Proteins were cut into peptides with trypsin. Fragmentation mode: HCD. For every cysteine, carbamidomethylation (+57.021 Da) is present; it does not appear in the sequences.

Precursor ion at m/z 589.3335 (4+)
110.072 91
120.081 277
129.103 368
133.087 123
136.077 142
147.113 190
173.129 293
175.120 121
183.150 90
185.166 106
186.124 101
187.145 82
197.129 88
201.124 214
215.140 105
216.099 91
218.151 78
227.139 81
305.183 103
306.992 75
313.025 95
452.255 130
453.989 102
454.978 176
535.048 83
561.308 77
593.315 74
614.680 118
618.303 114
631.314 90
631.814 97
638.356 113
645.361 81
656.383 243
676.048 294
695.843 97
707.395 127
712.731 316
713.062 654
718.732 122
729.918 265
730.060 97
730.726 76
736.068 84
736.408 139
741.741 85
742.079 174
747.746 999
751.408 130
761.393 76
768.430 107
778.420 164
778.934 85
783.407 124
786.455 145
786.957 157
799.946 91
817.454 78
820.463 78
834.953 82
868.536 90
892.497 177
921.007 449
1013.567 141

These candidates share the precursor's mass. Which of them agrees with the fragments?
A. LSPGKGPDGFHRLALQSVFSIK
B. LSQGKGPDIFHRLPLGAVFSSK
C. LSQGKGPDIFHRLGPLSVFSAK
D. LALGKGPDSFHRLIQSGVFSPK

Choose C, LSQGKGPDIFHRLGPLSVFSAK. For the b and y ions, the match counts are 4 for A, 13 for B, 17 for C and 3 for D.

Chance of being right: 0.99
Fragment ions: 110.072 [immonium H], 120.081 [immonium F], 129.103 [y1-H2O], 147.113 [y1], 173.129 [a2], 186.124 [int GK], 201.124 [b2], 216.099 [int SQ], 218.151 [y2], 305.183 [y3], 452.255 [y4], 638.356 [y6], 656.383 [y12++], 676.048 [y19+++], 713.062 [b20+++], 718.732 [y20+++], 729.918 [y13++], 747.746 [y21+++], 783.407 [b8], 786.455 [y14++], 786.957 [y14++ isotope], 892.497 [y16++], 921.007 [y17++], 1013.567 [y19++]